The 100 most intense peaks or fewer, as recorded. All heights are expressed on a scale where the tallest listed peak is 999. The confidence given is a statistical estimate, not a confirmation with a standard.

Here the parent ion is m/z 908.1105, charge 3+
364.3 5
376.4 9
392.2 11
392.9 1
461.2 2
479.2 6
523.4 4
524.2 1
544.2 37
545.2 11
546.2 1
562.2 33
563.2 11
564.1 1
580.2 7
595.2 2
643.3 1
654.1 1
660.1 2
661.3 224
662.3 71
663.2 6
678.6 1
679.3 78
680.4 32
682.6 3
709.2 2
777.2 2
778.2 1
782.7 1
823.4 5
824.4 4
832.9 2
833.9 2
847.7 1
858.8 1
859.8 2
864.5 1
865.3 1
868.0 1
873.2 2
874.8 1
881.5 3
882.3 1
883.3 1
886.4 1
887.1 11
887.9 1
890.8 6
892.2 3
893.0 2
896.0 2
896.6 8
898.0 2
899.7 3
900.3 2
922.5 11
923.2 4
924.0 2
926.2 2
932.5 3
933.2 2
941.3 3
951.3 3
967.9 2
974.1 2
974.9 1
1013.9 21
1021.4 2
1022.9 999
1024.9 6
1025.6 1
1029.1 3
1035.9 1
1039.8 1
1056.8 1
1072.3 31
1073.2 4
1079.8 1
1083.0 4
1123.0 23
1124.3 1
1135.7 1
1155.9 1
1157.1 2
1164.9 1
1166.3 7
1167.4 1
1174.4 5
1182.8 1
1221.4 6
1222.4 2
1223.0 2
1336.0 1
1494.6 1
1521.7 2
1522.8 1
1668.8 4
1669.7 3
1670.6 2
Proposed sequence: (+42.01)-ADYSTVPPPSSGSAGGGGGGVVNDAFK(+229.16)
Confidence: toss-up
Labelled peaks: b5-H2O at 562.2 | b5-H2O M+1 at 563.2 | b6-H2O at 661.3 | b6-H2O M+1 at 662.3 | b6 at 679.3 | y21++ at 1022.9 | y22++ at 1072.3 | y23++ at 1123.0

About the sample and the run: Source species: Mus musculus. Proteolysis: trypsin. Fragmented by CID. Fragment masses are of low resolution, good to about 0.5 m/z.